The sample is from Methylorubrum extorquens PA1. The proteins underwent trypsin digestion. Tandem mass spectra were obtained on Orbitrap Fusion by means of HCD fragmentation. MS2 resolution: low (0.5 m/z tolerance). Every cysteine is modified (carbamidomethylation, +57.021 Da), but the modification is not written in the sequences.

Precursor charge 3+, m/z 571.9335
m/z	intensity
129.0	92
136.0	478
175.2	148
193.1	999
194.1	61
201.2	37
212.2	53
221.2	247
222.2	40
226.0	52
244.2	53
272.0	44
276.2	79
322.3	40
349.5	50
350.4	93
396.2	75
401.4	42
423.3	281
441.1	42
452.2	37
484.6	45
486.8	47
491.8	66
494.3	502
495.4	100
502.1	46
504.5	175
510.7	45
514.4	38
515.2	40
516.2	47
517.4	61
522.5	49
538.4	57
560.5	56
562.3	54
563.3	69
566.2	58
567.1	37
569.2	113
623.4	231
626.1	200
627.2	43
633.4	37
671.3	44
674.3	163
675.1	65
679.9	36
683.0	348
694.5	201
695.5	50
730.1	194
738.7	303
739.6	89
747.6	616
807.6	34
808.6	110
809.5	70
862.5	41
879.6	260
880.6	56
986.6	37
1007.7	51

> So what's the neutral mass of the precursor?
1712.779 Da, found by subtracting 1.00728 from the m/z and multiplying the difference by 3.

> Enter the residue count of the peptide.
Residues: 15.

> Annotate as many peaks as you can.
175.2 → y1 +R
423.3 → y3 +FT
494.3 → y4 +A
623.4 → y5 +E
694.5 → y6 +A
808.6 → y7 +N
879.6 → y8 +A
1007.7 → y9 +K
504.5 → y9++
569.2 → y10++ +E
626.1 → y11++ +N
683.0 → y12++ +N
747.6 → y13++ +E
221.2 → b2 +GY
862.5 → y8-NH3
193.1 → a2
322.3 → a3
136.0 → imm Y
495.4 → y4 isotope
695.5 → y6 isotope
809.5 → y7 isotope
880.6 → y8 isotope

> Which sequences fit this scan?
GYENNEKANAEAFTR
Assignment confidence: very high
Not ruled out: n/a

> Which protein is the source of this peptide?
Putative acyl-coenzyme A synthetase (TK0001_3780, A0A2N9ASX2), residues 387 to 401 (shared; other genes: 1).

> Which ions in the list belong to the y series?
y1, y3, y4, y5, y6, y7, y8, y9, y10, y11, y12 and y13.